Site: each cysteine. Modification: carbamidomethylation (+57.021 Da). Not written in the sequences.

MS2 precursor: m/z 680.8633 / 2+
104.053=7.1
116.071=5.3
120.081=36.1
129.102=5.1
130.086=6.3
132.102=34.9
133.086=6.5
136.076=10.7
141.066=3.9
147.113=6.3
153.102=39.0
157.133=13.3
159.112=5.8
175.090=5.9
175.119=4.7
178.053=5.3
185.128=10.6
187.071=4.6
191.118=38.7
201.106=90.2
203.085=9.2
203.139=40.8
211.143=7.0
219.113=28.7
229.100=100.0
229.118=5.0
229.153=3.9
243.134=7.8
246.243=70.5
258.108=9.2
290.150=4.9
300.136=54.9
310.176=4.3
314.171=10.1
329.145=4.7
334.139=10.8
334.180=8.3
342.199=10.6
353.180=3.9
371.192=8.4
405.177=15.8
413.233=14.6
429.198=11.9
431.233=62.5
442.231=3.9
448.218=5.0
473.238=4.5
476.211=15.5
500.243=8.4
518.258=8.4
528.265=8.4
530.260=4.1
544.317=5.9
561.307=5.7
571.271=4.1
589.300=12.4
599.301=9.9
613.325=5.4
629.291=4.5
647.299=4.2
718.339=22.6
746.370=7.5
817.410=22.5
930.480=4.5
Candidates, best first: {"AFADALEVIPMAL": "high, 99%"}
Chemical formula: C63H101N13O18S | Precursor mass error: +0.9 ppm | Intensity explained: 71% | Bonds covered: 11 of 12 | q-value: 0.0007 | Observed mass: 1359.712 Da
Explained peaks:
  104.053 Imm-M
  120.081 Imm-F
  132.102 y1+
  175.090 int. MA-CO
  185.128 y2-H2O+
  187.071 int. AD
  191.118 a2+
  201.106 b2-H2O+
  203.085 int. MA
  203.139 y2+
  211.143 int. IP
  219.113 b2+
  229.100 int. PM
  229.118 int. EV
  243.134 int. LE
  258.108 int. ADA
  290.150 b3+
  300.136 int. PMA
  314.171 int. ALE
  334.139 int. FAD
  334.180 y3+
  342.199 int. LEV
  371.192 int. ADAL
  405.177 b4+
  429.198 int. DALE
  431.233 y4+
  448.218 a5+
  476.211 b5+
  544.317 y5+
  561.307 a6+
  589.300 b6+
  718.339 b7+
  817.410 b8+

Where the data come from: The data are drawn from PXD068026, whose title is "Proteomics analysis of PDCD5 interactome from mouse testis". Organism(s): Mus musculus. enzyme=trypsin. Instrument of acquisition: Q Exactive Plus. Peaks come from MaxQuant's processed lists, in which most multiply charged fragments are given as 1+.